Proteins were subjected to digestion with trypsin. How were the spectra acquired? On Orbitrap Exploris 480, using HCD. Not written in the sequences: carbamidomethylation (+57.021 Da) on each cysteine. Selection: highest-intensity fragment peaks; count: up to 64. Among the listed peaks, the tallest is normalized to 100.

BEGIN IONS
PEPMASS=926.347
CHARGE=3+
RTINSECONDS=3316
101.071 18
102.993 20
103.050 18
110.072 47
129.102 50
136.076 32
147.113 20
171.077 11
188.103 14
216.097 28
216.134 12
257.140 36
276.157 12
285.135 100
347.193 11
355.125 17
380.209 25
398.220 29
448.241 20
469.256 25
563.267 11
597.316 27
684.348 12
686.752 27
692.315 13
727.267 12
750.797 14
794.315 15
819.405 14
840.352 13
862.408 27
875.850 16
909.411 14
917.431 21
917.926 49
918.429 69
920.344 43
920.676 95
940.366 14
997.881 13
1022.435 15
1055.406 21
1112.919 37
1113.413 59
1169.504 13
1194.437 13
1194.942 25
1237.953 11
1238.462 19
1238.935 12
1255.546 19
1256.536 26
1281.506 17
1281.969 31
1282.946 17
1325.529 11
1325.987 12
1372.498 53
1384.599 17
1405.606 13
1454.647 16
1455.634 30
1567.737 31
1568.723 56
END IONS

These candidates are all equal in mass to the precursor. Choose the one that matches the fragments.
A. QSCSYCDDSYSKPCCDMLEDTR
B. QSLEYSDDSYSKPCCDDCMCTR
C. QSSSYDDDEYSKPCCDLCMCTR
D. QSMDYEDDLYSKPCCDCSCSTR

Candidate C. Number of matched b and y ions: 1 for A, 3 for B, 14 for C and 1 for D.

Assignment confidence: confident
Peak labels:
a1	101.071
imm Y	136.076
a2	188.103
b2	216.097
y10++	686.752
y5	727.267
y11++	750.797
y12++	794.315
y6	840.352
y13++	875.850
parent-H2O+++	920.344
parent-NH3+++	920.676
y14++	940.366
y15++	997.881
y16++	1055.406
y17++	1112.919
y17++ iso1	1113.413
y18++	1194.437
y18++ iso1	1194.942
y19++	1237.953
y19++ iso1	1238.462
y10	1372.498